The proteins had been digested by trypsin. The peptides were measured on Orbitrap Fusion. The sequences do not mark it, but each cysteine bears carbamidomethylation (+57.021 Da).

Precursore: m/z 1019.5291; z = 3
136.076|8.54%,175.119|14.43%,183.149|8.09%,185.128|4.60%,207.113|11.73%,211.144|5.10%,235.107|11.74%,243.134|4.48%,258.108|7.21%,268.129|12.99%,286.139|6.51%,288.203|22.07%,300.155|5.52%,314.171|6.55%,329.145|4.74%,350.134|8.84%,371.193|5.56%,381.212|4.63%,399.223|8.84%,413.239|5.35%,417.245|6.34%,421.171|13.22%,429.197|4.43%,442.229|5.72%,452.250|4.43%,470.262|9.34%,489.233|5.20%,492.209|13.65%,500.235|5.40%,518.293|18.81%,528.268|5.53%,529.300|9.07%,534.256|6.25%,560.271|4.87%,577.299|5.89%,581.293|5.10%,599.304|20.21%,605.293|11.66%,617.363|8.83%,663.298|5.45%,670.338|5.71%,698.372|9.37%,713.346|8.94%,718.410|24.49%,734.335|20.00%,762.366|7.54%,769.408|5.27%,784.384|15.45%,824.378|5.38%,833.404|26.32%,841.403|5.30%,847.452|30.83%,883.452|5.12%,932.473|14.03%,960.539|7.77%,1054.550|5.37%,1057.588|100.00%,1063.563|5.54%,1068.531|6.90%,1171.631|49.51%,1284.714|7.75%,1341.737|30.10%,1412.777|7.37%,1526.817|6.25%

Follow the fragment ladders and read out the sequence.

The precursor m/z of 1019.5291 at charge 3+ translates to a neutral mass of 3055.565 Da.

In the y series, reading runs from the C-terminus and begins at water plus a proton (19.018):
y1 175.119: +156.101 = R
y2 288.203: +113.084 = L/I
y3 417.245: +129.042 = E
y4 518.293: +101.048 = T
y5 617.363: +99.070 = V
y6 718.410: +101.047 = T
y7 847.452: +129.042 = E
y8 960.539: +113.087 = L/I
y9 1057.588: +97.049 = P
y10 1171.631: +114.043 = N
y11 1284.714: +113.083 = L/I
y12 1341.737: +57.023 = G
y13 1412.777: +71.040 = A
y14 1526.817: +114.040 = N
MH+ exceeds the last y ion by 1529.76, corresponding to a gap, not read here

b ladder as read from the N-terminus, with a proton (1.007) as the base:
b2 235.107: +234.100 = a gap, perhaps A + Y, or F + S, or H + P
b? 421.171: +186.064 = a gap, perhaps W, or A + D, or E + G
b? 492.209: +71.038 = A
b? 605.293: +113.084 = L/I
b? 734.335: +129.042 = E
b? 833.404: +99.069 = V
b? 932.473: +99.069 = V

From b 932.473, y 1526.817 and the neutral mass: 598.29 = a gap, not read here

These singly charged ions give only part of the sequence: [gap 234.100][gap 186.064]ALEVV[gap 598.29]NAGLNPLETVTELR. Any L could be I.

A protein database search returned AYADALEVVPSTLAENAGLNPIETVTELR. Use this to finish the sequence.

AY accounts for the 234.100 gap (calc. 234.100).
AD accounts for the 186.064 gap (calc. 186.064).
PSTLAE accounts for the 598.29 gap (calc. 598.296).
The peptide's calculated mass is 3055.571 Da.

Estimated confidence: 99%
Explained peaks: 175.119 -> y1 | 288.203 -> y2 | 417.245 -> y3 | 518.293 -> y4 | 617.363 -> y5 | 718.410 -> y6 | 847.452 -> y7 | 960.539 -> y8 | 1057.588 -> y9 | 529.300 -> y9(2+) | 1171.631 -> y10 | 1284.714 -> y11 | 1341.737 -> y12 | 1412.777 -> y13 | 1526.817 -> y14 | 235.107 -> b2 | 421.171 -> b4 | 492.209 -> b5 | 605.293 -> b6 | 734.335 -> b7 | 833.404 -> b8 | 932.473 -> b9 | 698.372 -> y13-NH3(2+) | 1054.550 -> y20-NH3(2+) | 207.113 -> a2 | 577.299 -> a6 | 183.149 -> internal-PI-CO | 185.128 -> internal-AL | 211.144 -> internal-PI | 243.134 -> internal-LE | 258.108 -> internal-ADA | 268.129 -> internal-PST-H2O | 286.139 -> internal-PST | 300.155 -> internal-DAL | 314.171 -> internal-ALE | 350.134 -> internal-YAD | 371.193 -> internal-ADAL | 399.223 -> internal-PSTL | 413.239 -> internal-ALEV | 429.197 -> internal-DALE | 470.262 -> internal-PSTLA | 599.304 -> internal-PSTLAE | 136.076 -> immonium Y